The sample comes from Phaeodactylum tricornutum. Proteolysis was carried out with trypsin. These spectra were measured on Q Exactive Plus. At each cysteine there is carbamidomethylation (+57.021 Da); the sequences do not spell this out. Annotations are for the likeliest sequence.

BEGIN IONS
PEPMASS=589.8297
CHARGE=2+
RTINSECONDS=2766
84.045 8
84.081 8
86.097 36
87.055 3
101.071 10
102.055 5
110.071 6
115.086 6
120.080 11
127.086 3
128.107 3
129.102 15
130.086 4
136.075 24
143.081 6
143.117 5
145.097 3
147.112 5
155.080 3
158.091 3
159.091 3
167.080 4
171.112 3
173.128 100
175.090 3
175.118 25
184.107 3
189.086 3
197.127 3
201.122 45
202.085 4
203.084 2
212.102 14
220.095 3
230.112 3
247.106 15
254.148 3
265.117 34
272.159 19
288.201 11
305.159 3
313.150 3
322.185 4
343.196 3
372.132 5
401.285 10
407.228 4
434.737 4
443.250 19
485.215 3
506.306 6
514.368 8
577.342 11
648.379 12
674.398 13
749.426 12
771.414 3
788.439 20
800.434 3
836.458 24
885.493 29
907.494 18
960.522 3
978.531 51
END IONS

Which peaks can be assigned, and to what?
y1 +R at 175.12 | y2 +F at 322.19 | y4 +AL at 506.31 | y5 +A at 577.34 | y6 +A at 648.38 | y7 +T at 749.43 | y8 +S at 836.46 | y9 +A at 907.49 | y10 +A at 978.53 | b2 +TV at 201.12 | b3 +A at 272.16 | b4 +A at 343.20 | y1-NH3 at 158.09 | y2-NH3 at 305.16 | y10-H2O at 960.52 | b3-H2O at 254.15 | a2 at 173.13 | int(AA-CO) at 115.09 | int(AA) at 143.08 | int(VA-CO) at 143.12 | int(VA) at 171.11 | int(ST) at 189.09 | int(AAS-H2O) at 212.10 | int(AAS) at 230.11 | imm. L/I at 86.10 | imm. F at 120.08

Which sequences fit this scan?
TVAASTAAALFR
How sure: 0.99
Another precursor seems to contribute: EYPNCLILR, 2+, precursor 589.31. Ions: y2 at 288.20 | y3 at 401.29 | y4 at 514.37 | y5 at 674.40 | y6 at 788.44 | y7 at 885.49